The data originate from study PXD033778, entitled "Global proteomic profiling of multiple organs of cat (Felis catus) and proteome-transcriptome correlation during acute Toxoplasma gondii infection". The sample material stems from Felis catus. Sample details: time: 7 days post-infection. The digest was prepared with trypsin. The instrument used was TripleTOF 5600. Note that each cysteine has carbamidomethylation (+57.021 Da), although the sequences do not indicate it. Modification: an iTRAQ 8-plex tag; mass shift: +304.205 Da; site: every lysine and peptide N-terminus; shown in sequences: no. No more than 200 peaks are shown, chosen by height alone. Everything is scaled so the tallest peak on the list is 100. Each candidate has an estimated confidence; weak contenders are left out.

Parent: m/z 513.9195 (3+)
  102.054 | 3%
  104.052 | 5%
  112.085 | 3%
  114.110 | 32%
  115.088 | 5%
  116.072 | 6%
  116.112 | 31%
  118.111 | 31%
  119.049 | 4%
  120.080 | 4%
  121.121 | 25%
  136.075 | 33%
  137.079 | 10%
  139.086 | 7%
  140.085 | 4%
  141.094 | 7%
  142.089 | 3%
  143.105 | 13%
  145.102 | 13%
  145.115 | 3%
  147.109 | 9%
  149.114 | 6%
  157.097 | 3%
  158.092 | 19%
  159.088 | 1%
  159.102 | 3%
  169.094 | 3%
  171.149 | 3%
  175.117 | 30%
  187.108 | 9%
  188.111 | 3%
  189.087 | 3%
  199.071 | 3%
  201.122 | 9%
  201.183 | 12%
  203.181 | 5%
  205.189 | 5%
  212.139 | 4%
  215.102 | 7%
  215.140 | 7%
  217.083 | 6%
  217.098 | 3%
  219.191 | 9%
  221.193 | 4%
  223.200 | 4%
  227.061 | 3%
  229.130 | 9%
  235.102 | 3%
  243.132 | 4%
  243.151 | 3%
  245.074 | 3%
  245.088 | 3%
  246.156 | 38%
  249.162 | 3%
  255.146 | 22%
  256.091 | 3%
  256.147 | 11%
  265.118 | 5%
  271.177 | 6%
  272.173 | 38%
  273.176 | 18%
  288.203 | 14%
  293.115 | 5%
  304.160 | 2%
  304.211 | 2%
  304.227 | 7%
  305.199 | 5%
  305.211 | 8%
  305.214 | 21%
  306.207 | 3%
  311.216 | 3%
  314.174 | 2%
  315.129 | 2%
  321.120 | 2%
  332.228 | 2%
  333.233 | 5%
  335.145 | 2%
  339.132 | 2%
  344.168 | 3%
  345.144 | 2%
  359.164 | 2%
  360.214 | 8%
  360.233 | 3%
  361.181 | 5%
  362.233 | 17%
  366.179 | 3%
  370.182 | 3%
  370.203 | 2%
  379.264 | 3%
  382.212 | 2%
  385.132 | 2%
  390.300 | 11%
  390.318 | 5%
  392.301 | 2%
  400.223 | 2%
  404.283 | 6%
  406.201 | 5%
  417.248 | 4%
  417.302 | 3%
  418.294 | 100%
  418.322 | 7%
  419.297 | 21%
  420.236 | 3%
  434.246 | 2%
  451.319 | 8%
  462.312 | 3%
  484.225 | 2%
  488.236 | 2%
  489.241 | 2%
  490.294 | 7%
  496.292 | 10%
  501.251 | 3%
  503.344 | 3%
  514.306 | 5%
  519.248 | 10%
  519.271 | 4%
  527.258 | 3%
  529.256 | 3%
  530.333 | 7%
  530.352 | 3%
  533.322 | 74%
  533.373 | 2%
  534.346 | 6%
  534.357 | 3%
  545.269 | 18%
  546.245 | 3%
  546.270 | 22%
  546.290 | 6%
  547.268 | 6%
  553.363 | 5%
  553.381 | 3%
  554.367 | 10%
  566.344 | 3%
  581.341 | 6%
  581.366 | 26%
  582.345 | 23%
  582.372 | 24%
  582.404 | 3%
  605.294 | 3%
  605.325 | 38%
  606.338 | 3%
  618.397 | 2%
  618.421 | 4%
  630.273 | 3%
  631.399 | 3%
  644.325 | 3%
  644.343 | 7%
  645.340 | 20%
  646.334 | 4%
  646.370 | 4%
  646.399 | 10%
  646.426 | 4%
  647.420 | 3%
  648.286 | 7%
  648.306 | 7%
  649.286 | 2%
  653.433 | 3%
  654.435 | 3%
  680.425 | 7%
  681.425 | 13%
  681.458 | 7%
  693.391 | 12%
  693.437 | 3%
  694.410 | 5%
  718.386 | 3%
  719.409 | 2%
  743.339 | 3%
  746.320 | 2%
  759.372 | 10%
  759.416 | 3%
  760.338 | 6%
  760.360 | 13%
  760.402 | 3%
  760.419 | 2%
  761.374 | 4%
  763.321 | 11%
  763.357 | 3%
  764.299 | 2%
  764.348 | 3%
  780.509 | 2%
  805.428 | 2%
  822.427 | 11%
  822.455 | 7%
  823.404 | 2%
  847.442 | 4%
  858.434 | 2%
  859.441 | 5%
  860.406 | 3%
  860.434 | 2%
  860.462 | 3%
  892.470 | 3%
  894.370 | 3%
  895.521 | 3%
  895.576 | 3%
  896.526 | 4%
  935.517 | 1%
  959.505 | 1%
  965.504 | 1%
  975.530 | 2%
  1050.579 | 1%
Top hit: LDLMDEGTDAR
Confidence in the match: very strong
Mods: only the fixed ones; Molecular formula: C56[13C]7H106N17[15N]O24S; Error: -12.1 ppm; Intensity explained: 33%; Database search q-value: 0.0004; Precursor neutral mass: 1538.737 Da; Residues the ladder does not order: G7-T8
Ions assigned:
102.05  imm E
104.05  imm M
112.09  imm R-NH3
114.11  reporter
116.11  reporter
118.11  reporter
121.12  reporter
158.09  y1-NH3+
175.12  y1+
229.13  y2-NH3+
246.16  y2+
305.21  intact tag
361.18  y3+
390.30  a1+
418.29  b1+
419.30  b1+ isotope
519.25  y5+
533.32  b2+
618.42  a3+
630.27  y6-H2O+
646.40  b3+
648.29  y6+
649.29  y6+ isotope
763.32  y7+
892.47  b5+
894.37  y8+